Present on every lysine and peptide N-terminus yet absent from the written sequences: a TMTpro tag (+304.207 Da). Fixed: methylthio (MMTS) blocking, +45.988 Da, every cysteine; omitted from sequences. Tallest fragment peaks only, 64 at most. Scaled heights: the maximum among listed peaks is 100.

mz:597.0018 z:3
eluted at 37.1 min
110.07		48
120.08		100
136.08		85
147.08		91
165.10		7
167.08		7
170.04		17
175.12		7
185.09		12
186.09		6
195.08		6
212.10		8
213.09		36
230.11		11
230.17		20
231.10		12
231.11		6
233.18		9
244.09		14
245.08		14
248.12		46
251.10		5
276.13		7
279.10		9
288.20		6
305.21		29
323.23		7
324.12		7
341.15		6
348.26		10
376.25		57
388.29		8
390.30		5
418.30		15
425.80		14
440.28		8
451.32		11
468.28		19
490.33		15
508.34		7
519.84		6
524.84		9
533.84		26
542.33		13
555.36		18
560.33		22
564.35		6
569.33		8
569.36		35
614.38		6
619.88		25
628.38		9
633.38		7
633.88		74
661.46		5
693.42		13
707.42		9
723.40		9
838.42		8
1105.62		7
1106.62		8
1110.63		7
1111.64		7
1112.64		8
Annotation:
* 120.08 = imm(F)
* 147.08 = y1
* 230.11 = y2-H2O
* 231.10 = y2-NH3
* 248.12 = y2
* 276.13 = int(FQ)
* 305.21 = tag ion
* 390.30 = a1
* 418.30 = b1
* 425.80 = b2++
* 490.33 = b3++
* 524.84 = b4-H2O++
* 533.84 = b4++
* 569.36 = b5++
* 633.88 = b6++
* 707.42 = b7++
Top hit: LKESAEFQTQ
Probability: 99%
PTMs: only the fixed ones | Molecular formula: C67[13C]14H131N15[15N]4O25 | Precursor mass error: -4.4 ppm | Matched intensity: 43% | Protein's organism: Homo sapiens

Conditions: The origin of the sample is Homo sapiens. Experimental condition: strain: LNCaP; material: nuclear lysate. Protein digestion was performed with trypsin. The peptide ions were fragmented by HCD; the mass spectrometer was Orbitrap Exploris 480.